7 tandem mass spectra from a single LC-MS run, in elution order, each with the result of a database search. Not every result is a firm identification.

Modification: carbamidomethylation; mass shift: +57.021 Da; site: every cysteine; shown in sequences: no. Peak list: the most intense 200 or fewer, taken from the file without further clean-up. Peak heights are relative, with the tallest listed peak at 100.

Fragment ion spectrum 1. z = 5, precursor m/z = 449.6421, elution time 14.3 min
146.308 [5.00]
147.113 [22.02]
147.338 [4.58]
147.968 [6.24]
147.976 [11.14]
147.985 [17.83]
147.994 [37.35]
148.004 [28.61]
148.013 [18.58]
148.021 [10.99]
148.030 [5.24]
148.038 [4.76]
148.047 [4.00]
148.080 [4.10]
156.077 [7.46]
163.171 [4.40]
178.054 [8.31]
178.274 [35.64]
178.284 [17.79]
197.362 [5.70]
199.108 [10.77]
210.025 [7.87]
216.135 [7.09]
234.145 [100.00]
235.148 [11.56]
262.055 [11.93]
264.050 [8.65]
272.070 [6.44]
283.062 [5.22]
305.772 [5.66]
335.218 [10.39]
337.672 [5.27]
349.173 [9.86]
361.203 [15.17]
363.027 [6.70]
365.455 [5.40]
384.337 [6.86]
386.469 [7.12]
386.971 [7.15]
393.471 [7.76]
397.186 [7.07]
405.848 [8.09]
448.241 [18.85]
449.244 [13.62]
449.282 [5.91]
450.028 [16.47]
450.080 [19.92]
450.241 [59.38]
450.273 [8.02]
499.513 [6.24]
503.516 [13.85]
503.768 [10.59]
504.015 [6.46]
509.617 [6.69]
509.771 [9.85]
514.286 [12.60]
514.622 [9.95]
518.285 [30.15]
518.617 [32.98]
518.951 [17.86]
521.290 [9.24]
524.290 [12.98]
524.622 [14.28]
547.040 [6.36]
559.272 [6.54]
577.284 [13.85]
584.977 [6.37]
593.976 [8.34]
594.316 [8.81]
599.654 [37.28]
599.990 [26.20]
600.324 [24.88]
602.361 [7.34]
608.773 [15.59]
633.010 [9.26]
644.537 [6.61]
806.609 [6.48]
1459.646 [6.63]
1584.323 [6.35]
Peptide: not identified

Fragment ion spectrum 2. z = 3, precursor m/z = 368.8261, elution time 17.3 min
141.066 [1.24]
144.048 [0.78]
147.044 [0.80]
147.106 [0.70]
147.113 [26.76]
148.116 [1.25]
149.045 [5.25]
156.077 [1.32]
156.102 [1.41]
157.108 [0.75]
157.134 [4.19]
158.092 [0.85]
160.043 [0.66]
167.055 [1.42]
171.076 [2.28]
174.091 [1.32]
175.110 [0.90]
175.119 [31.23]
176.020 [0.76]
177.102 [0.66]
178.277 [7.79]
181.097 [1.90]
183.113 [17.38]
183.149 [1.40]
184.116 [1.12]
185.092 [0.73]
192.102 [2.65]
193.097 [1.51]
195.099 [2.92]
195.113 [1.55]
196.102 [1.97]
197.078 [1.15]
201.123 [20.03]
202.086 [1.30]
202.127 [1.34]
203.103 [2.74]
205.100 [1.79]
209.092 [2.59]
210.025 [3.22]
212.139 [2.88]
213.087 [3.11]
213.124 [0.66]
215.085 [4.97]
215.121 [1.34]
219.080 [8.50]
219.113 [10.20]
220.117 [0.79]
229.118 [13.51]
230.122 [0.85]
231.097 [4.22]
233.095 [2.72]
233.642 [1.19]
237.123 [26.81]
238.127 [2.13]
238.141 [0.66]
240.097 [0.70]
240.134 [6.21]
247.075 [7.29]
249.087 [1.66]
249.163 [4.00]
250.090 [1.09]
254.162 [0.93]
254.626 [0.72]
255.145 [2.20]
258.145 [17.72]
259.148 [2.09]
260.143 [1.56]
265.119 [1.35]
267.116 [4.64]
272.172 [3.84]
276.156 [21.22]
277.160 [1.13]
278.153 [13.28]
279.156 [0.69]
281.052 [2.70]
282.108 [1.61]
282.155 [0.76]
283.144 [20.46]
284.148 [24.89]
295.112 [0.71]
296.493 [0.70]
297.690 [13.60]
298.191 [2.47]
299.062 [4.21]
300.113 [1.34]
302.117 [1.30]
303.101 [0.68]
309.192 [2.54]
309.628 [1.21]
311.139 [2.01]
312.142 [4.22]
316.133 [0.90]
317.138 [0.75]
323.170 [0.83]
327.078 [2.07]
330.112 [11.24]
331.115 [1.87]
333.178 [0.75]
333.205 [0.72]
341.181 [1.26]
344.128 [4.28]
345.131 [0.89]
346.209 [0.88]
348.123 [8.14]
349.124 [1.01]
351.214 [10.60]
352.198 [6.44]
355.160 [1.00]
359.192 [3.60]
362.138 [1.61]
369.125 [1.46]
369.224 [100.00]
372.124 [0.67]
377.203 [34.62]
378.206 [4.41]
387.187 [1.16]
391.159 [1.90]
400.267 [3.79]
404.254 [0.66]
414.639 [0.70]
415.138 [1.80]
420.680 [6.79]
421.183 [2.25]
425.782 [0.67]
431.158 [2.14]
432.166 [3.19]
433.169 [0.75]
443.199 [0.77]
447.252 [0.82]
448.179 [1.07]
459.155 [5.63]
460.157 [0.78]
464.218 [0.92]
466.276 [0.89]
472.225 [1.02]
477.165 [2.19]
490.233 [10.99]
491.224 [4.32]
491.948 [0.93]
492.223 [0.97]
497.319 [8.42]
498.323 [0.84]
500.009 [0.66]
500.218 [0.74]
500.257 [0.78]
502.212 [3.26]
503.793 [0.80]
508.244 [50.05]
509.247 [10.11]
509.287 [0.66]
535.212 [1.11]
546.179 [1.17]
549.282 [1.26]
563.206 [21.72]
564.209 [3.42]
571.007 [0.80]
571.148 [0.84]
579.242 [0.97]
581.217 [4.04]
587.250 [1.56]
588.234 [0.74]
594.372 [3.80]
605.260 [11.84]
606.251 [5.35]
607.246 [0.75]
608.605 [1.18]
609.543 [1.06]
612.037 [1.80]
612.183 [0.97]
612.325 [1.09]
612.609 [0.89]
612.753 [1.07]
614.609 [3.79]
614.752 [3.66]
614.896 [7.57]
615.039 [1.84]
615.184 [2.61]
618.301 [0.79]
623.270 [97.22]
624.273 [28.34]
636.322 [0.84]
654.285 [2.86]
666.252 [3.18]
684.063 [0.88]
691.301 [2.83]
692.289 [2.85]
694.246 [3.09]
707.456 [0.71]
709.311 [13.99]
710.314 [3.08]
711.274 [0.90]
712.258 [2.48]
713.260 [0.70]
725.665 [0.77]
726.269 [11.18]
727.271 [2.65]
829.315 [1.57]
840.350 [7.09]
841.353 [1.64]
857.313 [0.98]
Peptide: TYMCRDMK, leaning
Interpreted peaks: 237.123 a2+, 147.113 y1+, 709.311 y5+, 278.153 y2+, 840.350 y6+, 420.680 y6++, 502.212 y7++, 710.314 y5+ isotope, 692.289 y5-NH3+, 691.301 y5-H2O+, 421.183 y6++ isotope, 238.127 a2+ isotope, 841.353 y6+ isotope, 260.143 y2-H2O+, 265.119 b2+, 549.282 y4+, 148.116 y1+ isotope, 355.160 y5++, 279.156 y2+ isotope

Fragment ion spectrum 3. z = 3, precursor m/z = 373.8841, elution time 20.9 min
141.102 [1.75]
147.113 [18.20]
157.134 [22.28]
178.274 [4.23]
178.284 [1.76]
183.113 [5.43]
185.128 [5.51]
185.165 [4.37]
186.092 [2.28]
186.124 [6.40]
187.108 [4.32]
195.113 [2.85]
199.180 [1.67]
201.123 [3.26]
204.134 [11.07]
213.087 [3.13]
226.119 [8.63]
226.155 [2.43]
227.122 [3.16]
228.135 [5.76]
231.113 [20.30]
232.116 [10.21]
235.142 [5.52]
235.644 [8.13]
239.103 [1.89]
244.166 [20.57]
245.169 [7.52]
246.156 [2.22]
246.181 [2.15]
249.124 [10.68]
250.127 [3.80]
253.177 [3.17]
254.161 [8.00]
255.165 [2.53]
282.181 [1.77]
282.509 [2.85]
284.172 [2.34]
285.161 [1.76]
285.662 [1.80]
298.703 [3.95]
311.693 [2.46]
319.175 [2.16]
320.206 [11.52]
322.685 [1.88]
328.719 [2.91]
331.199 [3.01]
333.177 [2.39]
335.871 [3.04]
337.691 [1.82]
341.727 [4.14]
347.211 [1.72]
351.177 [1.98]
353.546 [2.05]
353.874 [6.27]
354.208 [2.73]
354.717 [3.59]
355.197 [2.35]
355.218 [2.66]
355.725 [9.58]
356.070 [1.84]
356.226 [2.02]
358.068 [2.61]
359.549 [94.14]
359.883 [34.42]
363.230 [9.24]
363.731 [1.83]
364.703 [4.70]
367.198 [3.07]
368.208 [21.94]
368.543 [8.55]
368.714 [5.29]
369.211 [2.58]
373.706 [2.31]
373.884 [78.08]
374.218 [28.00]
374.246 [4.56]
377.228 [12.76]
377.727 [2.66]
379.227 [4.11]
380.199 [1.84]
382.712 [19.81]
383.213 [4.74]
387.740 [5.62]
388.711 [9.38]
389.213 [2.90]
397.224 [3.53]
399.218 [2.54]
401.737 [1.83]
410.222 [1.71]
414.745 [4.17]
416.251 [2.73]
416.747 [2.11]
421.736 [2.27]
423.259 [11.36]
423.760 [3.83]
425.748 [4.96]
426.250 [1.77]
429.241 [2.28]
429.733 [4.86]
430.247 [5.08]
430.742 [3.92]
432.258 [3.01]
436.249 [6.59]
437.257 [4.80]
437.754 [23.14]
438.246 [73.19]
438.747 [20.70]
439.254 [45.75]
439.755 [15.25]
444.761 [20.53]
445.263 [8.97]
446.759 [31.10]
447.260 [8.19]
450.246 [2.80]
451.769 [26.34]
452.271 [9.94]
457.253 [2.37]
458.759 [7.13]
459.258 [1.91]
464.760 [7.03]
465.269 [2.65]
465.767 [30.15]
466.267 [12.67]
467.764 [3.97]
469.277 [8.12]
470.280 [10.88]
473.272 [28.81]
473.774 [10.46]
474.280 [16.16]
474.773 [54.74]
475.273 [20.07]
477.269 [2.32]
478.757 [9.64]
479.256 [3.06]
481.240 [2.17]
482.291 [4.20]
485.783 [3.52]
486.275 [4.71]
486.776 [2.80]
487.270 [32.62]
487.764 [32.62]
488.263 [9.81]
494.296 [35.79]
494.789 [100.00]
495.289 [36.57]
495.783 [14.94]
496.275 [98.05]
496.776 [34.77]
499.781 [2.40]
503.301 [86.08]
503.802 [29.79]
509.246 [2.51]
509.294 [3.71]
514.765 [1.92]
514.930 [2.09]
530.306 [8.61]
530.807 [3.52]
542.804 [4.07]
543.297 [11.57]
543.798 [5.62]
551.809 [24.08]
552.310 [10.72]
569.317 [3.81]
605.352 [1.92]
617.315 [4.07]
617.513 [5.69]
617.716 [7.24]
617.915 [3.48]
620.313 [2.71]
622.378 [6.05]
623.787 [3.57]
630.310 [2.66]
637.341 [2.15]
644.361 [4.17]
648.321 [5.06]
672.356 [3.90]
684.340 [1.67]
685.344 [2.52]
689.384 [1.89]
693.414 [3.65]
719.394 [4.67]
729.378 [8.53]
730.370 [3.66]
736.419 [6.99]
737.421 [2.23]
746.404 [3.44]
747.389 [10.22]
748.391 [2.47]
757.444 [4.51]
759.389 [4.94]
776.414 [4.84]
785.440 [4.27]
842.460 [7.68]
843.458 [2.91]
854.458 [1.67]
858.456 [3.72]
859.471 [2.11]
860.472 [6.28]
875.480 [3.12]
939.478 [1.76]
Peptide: none found

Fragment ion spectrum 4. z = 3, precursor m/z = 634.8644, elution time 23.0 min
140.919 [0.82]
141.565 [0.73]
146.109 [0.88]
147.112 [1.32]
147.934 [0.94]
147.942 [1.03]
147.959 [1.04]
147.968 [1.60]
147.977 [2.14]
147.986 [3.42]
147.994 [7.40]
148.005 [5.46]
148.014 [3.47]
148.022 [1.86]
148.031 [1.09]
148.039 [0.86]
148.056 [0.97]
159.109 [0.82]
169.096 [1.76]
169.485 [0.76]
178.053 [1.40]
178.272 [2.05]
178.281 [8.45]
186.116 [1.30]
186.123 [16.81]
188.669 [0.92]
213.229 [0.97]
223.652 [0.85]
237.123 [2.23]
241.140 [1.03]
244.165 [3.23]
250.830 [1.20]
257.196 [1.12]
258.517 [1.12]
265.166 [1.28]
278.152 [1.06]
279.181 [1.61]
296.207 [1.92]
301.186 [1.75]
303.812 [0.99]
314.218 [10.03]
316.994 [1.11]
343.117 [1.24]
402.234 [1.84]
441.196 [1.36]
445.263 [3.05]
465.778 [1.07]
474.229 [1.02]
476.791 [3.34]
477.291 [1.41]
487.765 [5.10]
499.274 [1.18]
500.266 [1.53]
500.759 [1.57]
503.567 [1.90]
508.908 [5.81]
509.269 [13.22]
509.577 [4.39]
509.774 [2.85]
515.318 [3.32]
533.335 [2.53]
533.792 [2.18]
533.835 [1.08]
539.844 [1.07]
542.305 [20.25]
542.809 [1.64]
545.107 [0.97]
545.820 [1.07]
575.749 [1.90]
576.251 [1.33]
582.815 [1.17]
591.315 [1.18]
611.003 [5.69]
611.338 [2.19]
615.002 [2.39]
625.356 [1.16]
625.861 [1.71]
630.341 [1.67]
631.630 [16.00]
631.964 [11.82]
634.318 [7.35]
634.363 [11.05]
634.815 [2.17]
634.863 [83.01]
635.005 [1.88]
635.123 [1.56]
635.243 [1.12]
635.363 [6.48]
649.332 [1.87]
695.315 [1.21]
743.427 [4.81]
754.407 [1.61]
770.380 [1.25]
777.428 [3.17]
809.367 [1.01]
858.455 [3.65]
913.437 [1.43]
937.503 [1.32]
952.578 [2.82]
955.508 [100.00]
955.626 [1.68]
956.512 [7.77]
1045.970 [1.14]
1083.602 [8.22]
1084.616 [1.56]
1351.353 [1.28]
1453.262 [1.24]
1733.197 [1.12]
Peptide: not identified

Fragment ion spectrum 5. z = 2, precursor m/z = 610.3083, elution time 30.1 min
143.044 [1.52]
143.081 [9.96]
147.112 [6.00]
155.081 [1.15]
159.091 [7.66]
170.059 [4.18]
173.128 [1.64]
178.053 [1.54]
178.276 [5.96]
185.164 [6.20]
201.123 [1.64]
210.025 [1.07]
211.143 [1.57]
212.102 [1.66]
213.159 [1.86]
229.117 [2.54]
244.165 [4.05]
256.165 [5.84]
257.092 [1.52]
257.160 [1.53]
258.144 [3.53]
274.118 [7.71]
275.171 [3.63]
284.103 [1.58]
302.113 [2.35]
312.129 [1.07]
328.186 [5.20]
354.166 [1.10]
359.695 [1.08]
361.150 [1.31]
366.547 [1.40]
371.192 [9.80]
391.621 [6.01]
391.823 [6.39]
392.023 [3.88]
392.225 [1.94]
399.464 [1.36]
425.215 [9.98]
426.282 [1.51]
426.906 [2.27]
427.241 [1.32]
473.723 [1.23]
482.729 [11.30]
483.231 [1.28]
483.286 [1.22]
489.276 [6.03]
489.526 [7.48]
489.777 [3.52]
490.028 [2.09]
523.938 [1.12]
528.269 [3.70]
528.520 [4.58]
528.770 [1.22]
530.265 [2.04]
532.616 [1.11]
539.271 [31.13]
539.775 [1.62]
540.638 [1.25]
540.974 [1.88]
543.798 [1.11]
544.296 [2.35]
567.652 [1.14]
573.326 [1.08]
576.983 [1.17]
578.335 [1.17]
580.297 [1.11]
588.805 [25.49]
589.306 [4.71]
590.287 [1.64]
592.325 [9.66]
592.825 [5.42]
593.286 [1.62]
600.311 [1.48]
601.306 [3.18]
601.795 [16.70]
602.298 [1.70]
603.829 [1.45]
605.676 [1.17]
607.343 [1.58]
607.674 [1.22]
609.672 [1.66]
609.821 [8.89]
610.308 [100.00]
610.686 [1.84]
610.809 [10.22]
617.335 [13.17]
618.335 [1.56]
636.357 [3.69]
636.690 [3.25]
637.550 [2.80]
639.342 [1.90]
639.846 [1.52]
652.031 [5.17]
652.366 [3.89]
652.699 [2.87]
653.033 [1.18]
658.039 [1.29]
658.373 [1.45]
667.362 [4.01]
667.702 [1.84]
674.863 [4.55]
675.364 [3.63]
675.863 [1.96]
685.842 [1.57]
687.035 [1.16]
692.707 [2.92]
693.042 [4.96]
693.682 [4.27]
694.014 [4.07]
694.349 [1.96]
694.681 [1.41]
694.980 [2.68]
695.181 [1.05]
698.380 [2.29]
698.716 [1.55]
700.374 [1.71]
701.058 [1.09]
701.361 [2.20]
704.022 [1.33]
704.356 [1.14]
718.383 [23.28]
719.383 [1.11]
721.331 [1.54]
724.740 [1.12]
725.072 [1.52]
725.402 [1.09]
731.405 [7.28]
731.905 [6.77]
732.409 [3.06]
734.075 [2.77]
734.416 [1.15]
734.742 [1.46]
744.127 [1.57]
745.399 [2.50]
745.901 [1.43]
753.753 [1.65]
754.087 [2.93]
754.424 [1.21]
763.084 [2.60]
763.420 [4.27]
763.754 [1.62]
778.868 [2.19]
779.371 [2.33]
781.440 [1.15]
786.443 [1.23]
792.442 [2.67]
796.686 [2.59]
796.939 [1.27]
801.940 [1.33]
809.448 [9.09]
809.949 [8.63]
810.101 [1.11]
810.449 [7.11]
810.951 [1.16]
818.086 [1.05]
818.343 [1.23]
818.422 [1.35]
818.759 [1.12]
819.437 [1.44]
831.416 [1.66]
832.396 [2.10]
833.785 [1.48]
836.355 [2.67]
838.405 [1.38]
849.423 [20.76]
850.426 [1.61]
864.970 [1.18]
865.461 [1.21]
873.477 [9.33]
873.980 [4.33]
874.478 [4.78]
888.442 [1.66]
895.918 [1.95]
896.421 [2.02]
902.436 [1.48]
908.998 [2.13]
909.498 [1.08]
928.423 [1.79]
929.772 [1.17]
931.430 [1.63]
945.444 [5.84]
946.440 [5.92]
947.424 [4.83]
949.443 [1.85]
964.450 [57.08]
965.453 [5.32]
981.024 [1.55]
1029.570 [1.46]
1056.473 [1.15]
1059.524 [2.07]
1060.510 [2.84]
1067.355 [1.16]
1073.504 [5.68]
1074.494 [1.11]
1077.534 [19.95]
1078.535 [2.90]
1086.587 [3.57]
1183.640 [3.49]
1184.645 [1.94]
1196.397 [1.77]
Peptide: (ac)-ASAVMKNSNQK, leaning
Interpreted peaks: 610.308 precursor++, 718.383 y6+, 849.423 y7+, 601.795 precursor-NH3++, 610.809 precursor++ isotope, 425.215 y7++, 371.192 b4+, 147.112 y1+, 946.440 b9+ isotope, 945.444 b9+, 1073.504 b10+, 275.171 y2+, 258.144 y2-NH3+, 601.306 precursor-H2O++, 701.361 y6-NH3+, 832.396 y7-NH3+, 928.423 b9-NH3+, 700.374 y6-H2O+, 602.298 precursor-NH3++ isotope, 590.287 y5+, 850.426 y7+ isotope, 257.160 y2-H2O+, 1056.473 b10-NH3+, 719.383 y6+ isotope, 359.695 y6++

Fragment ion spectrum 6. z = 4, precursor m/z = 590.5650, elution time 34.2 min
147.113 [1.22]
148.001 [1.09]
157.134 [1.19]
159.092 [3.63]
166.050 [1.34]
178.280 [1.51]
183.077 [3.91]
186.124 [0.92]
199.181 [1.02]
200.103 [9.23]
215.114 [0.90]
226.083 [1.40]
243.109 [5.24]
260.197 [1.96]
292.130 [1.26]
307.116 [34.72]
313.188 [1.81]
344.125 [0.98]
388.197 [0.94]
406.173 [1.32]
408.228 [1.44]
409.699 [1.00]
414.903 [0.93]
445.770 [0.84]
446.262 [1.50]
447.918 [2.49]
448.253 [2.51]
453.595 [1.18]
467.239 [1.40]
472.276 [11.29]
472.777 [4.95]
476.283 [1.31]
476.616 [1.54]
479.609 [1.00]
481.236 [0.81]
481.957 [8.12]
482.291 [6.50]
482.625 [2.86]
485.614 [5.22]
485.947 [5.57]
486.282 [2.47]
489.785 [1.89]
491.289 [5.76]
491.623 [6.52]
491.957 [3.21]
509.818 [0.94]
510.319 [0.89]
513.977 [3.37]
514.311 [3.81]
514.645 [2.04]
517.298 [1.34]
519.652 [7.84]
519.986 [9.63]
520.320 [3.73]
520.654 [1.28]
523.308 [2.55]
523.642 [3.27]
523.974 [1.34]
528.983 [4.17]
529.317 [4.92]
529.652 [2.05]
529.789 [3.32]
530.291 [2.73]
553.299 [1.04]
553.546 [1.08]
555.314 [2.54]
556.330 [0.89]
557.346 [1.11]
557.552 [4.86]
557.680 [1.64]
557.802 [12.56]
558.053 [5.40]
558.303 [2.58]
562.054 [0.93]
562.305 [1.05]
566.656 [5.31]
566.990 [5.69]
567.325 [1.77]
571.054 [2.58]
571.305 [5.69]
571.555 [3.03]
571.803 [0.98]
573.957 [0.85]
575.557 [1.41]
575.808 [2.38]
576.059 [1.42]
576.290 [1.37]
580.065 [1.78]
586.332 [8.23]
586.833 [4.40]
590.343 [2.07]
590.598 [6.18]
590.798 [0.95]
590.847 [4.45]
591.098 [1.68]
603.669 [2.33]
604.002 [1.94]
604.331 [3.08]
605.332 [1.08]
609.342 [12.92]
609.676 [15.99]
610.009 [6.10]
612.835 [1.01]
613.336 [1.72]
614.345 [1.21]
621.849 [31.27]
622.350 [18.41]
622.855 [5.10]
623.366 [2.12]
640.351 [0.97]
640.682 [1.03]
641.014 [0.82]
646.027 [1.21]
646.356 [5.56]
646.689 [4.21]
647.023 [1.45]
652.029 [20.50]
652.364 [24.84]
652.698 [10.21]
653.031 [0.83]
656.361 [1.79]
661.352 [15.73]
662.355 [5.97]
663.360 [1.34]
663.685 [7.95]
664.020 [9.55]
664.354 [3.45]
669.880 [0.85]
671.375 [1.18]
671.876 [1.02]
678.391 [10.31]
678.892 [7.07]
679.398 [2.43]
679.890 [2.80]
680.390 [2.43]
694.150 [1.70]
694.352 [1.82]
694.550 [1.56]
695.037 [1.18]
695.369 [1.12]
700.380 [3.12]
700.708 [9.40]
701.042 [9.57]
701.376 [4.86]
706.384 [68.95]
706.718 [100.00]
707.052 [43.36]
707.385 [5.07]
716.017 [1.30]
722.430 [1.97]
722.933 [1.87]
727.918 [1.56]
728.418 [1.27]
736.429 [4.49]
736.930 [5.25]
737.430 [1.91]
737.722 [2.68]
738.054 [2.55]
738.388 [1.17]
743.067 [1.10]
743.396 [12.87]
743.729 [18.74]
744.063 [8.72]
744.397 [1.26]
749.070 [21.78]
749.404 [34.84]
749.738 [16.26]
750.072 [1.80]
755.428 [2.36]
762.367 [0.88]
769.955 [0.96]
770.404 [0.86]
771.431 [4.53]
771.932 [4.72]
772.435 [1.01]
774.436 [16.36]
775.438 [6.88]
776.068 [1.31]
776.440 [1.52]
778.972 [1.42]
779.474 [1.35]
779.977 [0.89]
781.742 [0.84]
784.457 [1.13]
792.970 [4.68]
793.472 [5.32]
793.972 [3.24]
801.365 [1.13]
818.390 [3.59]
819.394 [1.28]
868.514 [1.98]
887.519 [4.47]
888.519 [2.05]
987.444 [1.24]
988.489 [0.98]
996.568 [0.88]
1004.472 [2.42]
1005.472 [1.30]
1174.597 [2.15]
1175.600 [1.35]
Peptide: no confident match
Seems to contain ions of: RVIHRDIKPENLLLGSAGELK, 4+, precursor 590.35. Ions: 147.113 y1+, 260.197 y2+, 446.262 y4+, 517.298 y5+, 604.331 y6+, 661.352 y7+, 774.436 y8+, 887.519 y9+

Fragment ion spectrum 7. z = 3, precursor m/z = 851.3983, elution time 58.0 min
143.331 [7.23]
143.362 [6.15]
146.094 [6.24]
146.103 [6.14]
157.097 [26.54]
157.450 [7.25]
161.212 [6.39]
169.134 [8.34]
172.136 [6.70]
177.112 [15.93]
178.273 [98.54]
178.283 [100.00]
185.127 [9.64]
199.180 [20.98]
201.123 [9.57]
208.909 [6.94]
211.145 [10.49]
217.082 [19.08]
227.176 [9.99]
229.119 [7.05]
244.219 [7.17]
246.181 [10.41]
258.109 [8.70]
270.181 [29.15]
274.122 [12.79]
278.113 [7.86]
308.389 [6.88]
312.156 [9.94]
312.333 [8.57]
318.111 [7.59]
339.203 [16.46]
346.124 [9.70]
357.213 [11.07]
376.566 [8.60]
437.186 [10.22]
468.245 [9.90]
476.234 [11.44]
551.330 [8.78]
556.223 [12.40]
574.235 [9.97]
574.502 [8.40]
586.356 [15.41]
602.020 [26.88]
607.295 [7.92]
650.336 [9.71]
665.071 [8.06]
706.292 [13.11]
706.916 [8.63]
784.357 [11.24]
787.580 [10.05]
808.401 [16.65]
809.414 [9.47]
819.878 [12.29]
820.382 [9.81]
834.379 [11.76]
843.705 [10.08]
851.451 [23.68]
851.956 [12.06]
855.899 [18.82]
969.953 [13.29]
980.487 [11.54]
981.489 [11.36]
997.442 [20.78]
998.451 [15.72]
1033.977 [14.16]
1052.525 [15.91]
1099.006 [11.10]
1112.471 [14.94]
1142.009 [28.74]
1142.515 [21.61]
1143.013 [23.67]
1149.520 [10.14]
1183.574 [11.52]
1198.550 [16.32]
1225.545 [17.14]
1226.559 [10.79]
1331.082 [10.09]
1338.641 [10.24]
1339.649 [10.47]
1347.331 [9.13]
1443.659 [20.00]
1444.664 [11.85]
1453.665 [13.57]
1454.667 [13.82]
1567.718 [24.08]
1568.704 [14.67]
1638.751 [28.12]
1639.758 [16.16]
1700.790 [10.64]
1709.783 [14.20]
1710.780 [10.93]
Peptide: unidentified

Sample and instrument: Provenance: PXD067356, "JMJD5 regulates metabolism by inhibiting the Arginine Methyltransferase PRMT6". Species listed for the study: Homo sapiens and Mus musculus. Recorded for this sample: genotype: JMJD5 catalytically dead mutant. Digest: trypsin. Note that the data were acquired on Orbitrap Fusion Lumos with HCD fragmentation.